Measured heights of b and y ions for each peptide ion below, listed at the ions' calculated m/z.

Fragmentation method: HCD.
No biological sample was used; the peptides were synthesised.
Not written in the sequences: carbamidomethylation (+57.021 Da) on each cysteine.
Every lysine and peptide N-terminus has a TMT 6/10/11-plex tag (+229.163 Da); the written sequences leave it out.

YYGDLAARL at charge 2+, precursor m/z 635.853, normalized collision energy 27
  132.102(2) "y1+"
  272.184(2) "y5++"
  288.203(2) "y2+"
  359.240(2) "y3+"
  393.234(23) "b1+"
  430.277(7) "y4+"
  543.361(100) "y5+"
  556.297(9) "b2+"
  570.306(40) "b8++"
  715.410(5) "y7+"
  728.345(70) "b4+"
  841.429(8) "b5+"
  878.473(10) "y8+"
  912.466(9) "b6+"
  983.504(5) "b7+"

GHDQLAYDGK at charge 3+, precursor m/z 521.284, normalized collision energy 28
  270.142(4) "b3++"
  334.172(100) "b4++"
  356.197(4) "y4++"
  376.276(4) "y1+"
  390.714(79) "b5++"
  391.716(5) "y5++"
  424.251(3) "b2+"
  426.232(61) "b6++"
  433.297(37) "y2+"
  507.764(4) "b7++"
  539.278(9) "b3+"
  548.324(43) "y3+"
  565.277(8) "b8++"
  667.336(10) "b4+"
  711.387(42) "y4+"
  780.420(4) "b5+"
  782.425(22) "y5+"
  851.457(7) "b6+"
  895.509(3) "y6+"

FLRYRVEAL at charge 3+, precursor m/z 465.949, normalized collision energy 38
  132.102(100) "y1+"
  203.139(31) "y2+"
  323.716(41) "b3++"
  377.239(53) "b1+"
  405.247(31) "b4++"
  453.761(16) "y7++"
  483.298(16) "b5++"
  490.323(25) "b2+"
  532.832(6) "b6++"
  597.353(22) "b7++"
  632.872(6) "b8++"
  750.414(28) "y6+"
  809.487(3) "b4+"

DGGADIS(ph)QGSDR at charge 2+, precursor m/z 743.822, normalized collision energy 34
  175.119(73) "y1+"
  290.146(5) "y2+"
  345.197(37) "b1+"
  377.178(2) "y3+"
  402.219(6) "b2+"
  434.199(9) "y4+"
  459.240(7) "b3+"
  530.277(12) "b4+"
  562.258(13) "y5+"
  645.304(100) "b5+"
  758.388(9) "b6+"

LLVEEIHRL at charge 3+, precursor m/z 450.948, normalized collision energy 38
  213.135(17) "y3++"
  269.677(5) "y4++"
  288.203(14) "y2+"
  343.254(70) "b1+"
  425.262(58) "y3+"
  456.338(100) "b2+"
  538.346(22) "y4+"
  555.407(35) "b3+"
  667.389(15) "y5+"
  684.449(19) "b4+"
  796.431(11) "y6+"
  813.492(8) "b5+"
  895.500(1) "y7+"

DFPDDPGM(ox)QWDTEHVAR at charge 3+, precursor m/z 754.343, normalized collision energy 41
  175.119(30) "y1+"
  241.645(5) "y4++"
  246.156(16) "y2+"
  345.197(47) "b1+"
  356.690(1) "y6++"
  482.283(28) "y4+"
  492.266(54) "b2+"
  507.244(2) "y8++"
  589.318(2) "b3+"
  611.326(8) "y5+"
  704.345(33) "b4+"
  712.374(36) "y6+"
  819.372(100) "b5+"
  827.401(30) "y7+"
  916.425(3) "b6+"
  973.446(16) "b7+"
  1013.480(21) "y8+"
  1120.482(1) "b8+"
  1141.538(8) "y9+"

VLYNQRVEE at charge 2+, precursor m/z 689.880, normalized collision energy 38
  148.060(5) "y1+"
  277.103(4) "y2+"
  329.239(100) "b1+"
  376.171(3) "y3+"
  442.323(78) "b2+"
  502.298(64) "b6++"
  532.273(7) "y4+"
  551.832(8) "b7++"
  605.386(53) "b3+"
  616.353(71) "b8++"
  719.429(38) "b4+"
  774.374(16) "y6+"
  847.488(18) "b5+"
  937.437(32) "y7+"
  1050.521(73) "y8+"

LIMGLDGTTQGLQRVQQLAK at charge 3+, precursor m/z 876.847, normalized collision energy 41
  343.254(100) "b1+"
  376.276(49) "y1+"
  447.313(25) "y2+"
  456.338(46) "b2+"
  560.397(15) "y3+"
  587.379(19) "b3+"
  644.400(18) "b4+"
  685.427(5) "y10++"
  688.456(11) "y4+"
  757.484(10) "b5+"
  816.514(11) "y5+"
  872.511(33) "b6+"
  879.015(39) "y14++"
  915.582(8) "y6+"
  929.533(7) "b7+"
  1021.581(7) "y17++"
  1087.102(6) "y18++"
  1143.644(8) "y19++"

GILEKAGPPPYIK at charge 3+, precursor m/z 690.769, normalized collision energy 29
  287.192(4) "b1+"
  375.242(3) "y4++"
  376.276(21) "y1+"
  400.276(8) "b2+"
  423.768(14) "y5++"
  472.294(40) "y6++"
  489.360(7) "y2+"
  500.334(16) "b5++"
  513.360(4) "b3+"
  535.852(35) "b6++"
  564.363(100) "b7++"
  612.889(44) "b8++"
  642.402(8) "b4+"
  652.423(3) "y3+"
  661.416(7) "b9++"
  714.953(15) "y9++"
  749.476(14) "y4+"
  779.474(3) "y10++"
  791.474(6) "b11++"
  836.016(5) "y11++"
  846.529(15) "y5+"
  848.016(6) "b12++"
  892.558(1) "y12++"
  943.581(11) "y6+"
  1000.603(6) "y7+"
  1070.697(2) "b6+"
  1071.640(2) "y8+"
  1127.719(6) "b7+"